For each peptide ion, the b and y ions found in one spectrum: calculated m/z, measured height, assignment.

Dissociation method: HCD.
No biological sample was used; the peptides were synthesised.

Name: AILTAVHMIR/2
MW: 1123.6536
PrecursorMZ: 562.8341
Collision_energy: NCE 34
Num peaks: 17
175.1190 29 y1
185.1284 58 b2
288.2030 9 y2
298.2125 6 b3
328.1891 9 y5^2+
363.7076 7 y6^2+
399.2602 4 b4
414.2314 26 y7^2+
419.2362 12 b8^2+
419.2435 12 y3
470.7735 18 y8^2+
527.3155 2 y9^2+
556.3024 41 y4
655.3708 30 y5
726.4080 57 y6
827.4556 100 y7
940.5397 80 y8

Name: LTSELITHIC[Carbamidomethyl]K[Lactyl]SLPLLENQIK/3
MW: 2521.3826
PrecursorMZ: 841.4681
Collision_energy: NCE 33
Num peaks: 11
147.1128 100 y1
215.1390 99 b2
260.1969 46 y2
302.1711 99 b3
477.7846 32 y8^2+
502.2984 16 y4
544.2977 48 b5
657.3818 16 b6
744.4250 29 y6
857.5091 30 y7
954.5618 29 y8

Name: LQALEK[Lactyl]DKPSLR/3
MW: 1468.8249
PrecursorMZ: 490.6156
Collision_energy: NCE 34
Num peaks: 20
175.1190 38 y1
236.6475 2 y4^2+
242.1499 31 b2
288.2030 5 y2
300.6950 3 y5^2+
313.1870 14 b3
358.2085 3 y6^2+
375.2350 9 y3
458.2665 33 y7^2+
472.2878 100 y4
522.7878 34 y8^2+
579.3299 40 y9^2+
600.3828 61 y5
614.8484 79 y10^2+
648.3639 12 b11^2+
678.8777 6 y11^2+
715.4097 55 y6
915.5258 36 y7
1044.5684 39 y8
1157.6525 6 y9

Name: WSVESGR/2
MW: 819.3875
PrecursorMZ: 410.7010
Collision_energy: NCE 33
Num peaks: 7
175.1190 29 y1
232.1404 7 y2
274.1186 5 b2
319.1725 42 y3
448.2150 54 y4
547.2834 57 y5
634.3155 100 y6

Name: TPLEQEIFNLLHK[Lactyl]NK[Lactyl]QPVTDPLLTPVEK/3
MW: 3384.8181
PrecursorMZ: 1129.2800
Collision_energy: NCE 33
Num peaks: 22
147.1128 19 y1
199.1077 30 b2
276.1554 23 y2
312.1918 26 b3
375.2238 6 y3
441.2344 26 b4
472.2766 100 y4
569.2930 15 b5
573.3243 38 y5
686.4083 12 y6
698.3356 21 b6
718.3826 6 b12^2+
811.4196 17 b7
875.4622 6 b14^2+
896.5452 63 y8
975.5202 12 b15^2+
1011.5721 11 y9
1072.5310 5 b9
1112.6198 14 y10
1308.7410 38 y12
1436.7996 5 y13
1636.9156 7 y14

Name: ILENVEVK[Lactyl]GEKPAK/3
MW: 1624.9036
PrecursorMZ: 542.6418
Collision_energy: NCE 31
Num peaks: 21
147.1128 100 y1
218.1499 11 y2
227.1754 32 b2
315.2027 40 y3
443.2976 13 y4
464.7767 3 y8^2+
470.2609 10 b4
529.2980 16 y9^2+
569.3293 5 b5
572.3402 5 y5
578.8323 20 y10^2+
592.3139 3 b10^2+
629.3617 44 y6
635.8537 21 y11^2+
698.3719 6 b6
700.3750 54 y12^2+
756.9171 51 y13^2+
829.4778 34 y7
928.5462 20 y8
1057.5887 8 y9
1156.6572 2 y10

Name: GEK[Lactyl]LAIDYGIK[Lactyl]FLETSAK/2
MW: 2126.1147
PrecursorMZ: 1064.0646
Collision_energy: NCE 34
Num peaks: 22
147.1128 7 y1
187.0713 7 b2
218.1499 6 y2
305.1819 8 y3
387.1874 100 b3
406.2296 18 y4
500.2715 19 b4
535.2722 18 y5
571.3086 16 b5
648.3563 17 y6
684.3926 3 b6
795.4247 23 y7
799.4196 1 b7
995.5408 25 y8
1019.5044 1 b9
1108.6249 6 y9
1165.6464 27 y10
1328.7096 22 y11
1443.7366 32 y12
1556.8207 21 y13
1627.8578 17 y14
1740.9418 6 y15

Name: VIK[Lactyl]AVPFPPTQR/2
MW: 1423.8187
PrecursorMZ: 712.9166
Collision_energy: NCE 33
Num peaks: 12
175.1190 11 y1
213.1598 3 b2
303.1775 2 y2
413.2758 22 b3
484.3130 19 b4
501.2780 3 y4
583.3813 2 b5
598.3307 15 y5
842.4519 100 y7
941.5203 12 y8
1012.5574 16 y9
1212.6736 6 y10

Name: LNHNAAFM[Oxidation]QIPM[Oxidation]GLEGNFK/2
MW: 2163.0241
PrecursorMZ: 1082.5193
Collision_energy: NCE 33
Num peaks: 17
147.1128 21 y1
294.1812 39 y2
365.1932 73 b3
408.2242 21 y3
465.2456 82 y4
479.2361 44 b4
550.2732 58 b5
594.2882 23 y5
621.3104 60 b6
707.3723 12 y6
764.3937 50 y7
768.3787 37 b7
915.4141 18 b8
1008.4819 92 y9
1009.4666 100 b18^2+
1043.4728 29 b9
1156.5568 24 b10

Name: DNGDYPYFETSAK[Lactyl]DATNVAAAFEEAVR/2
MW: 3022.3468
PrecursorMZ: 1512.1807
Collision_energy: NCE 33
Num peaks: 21
175.1190 27 y1
230.0771 17 b2
274.1874 12 y2
345.2245 19 y3
402.1255 22 b4
474.2671 32 y4
565.1889 10 b5
603.3097 18 y5
750.3781 46 y6
821.4152 60 y7
892.4523 62 y8
963.4894 100 y9
1062.5579 26 y10
1176.6007 35 y11
1277.6484 34 y12
1348.6855 46 y13
1463.7125 57 y14
1663.8286 15 y15
1734.8657 19 y16
1821.8977 22 y17
1922.9454 25 y18

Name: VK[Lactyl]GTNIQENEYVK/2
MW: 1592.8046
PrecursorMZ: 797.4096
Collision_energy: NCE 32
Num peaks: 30
147.1128 27 y1
246.1812 16 y2
300.1918 80 b2
357.2133 25 b3
407.2269 1 b7^2+
409.2445 14 y3
455.2193 5 y7^2+
458.2609 8 b4
471.7482 2 b8^2+
511.7613 1 y8^2+
538.2871 8 y4
568.7828 1 y9^2+
572.3038 5 b5
593.2910 1 b10^2+
652.3301 26 y5
685.3879 9 b6
724.3568 1 b12^2+
747.8754 17 y12^2+
781.3727 22 y6
813.4465 2 b7
909.4312 44 y7
942.4891 1 b8
1022.5153 20 y8
1056.5320 1 b9
1136.5582 22 y9
1185.5746 3 b10
1237.6060 16 y10
1294.6273 100 y11
1348.6379 1 b11
1494.7434 4 y12

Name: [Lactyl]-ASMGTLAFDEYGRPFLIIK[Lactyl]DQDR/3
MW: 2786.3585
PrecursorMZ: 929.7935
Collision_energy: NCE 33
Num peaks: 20
175.1190 27 y1
290.1459 2 y2
418.2045 24 y3
533.2314 6 y4
733.3475 8 y5
736.9146 4 y11^2+
765.4254 10 y12^2+
846.4316 10 y6
846.9570 11 y13^2+
911.4783 26 y14^2+
959.5156 10 y7
968.9918 32 y15^2+
1042.5260 76 y16^2+
1072.5997 4 y8
1078.0446 100 y17^2+
1134.5865 53 y18^2+
1185.1105 25 y19^2+
1185.5879 21 b20^2+
1213.6212 67 y20^2+
1316.7208 17 y10

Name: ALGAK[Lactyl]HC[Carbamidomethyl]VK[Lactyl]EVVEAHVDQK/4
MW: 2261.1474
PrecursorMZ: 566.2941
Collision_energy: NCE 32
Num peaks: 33
147.1128 52 y1
185.1284 100 b2
242.1499 23 b3
275.1714 82 y2
313.1870 4 b4
313.6665 10 y5^2+
349.1850 29 y6^2+
390.1983 26 y3
413.7063 20 y7^2+
451.9052 5 y11^3+
463.2405 42 y8^2+
484.9279 3 y12^3+
489.2667 26 y4
512.7747 21 y9^2+
577.2960 30 y10^2+
619.8135 1 b10^2+
626.3256 40 y5
650.3621 2 b6
663.3350 7 b17^3+
677.3541 21 y11^2+
693.3494 7 y17^3+
697.3628 42 y6
726.8883 4 y12^2+
783.4033 2 b13^2+
810.3927 1 b7
818.9218 5 b14^2+
826.4053 63 y7
909.4611 2 b8
925.4738 73 y8
1024.5422 28 y9
1096.0624 1 y18^2+
1153.5848 35 y10
1353.7009 2 y11

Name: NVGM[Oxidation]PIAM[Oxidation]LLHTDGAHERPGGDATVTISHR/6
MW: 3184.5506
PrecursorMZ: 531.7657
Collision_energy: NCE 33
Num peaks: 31
175.1190 45 y1
200.1086 6 y3^2+
214.1186 36 b2
256.6506 9 y4^2+
271.1401 15 b3
307.1745 21 y5^2+
312.1779 11 y2
399.2099 88 y3
418.1755 12 b4
442.7511 5 y8^2+
512.2939 57 y4
544.9449 6 y15^3+
587.6311 6 y17^3+
613.3416 100 y5
659.6559 10 y19^3+
699.3494 10 b7
705.3422 15 y20^3+
712.4100 14 y6
713.3469 15 b13^2+
729.6860 3 b21^3+
780.7316 8 y22^3+
816.9137 5 y15^2+
829.7434 7 y23^3+
853.4225 30 y24^3+
880.9430 10 y17^2+
891.1171 6 y25^3+
938.4564 11 y18^2+
959.4689 4 b9
988.4775 6 b18^2+
988.9803 24 y19^2+
1057.5098 10 y20^2+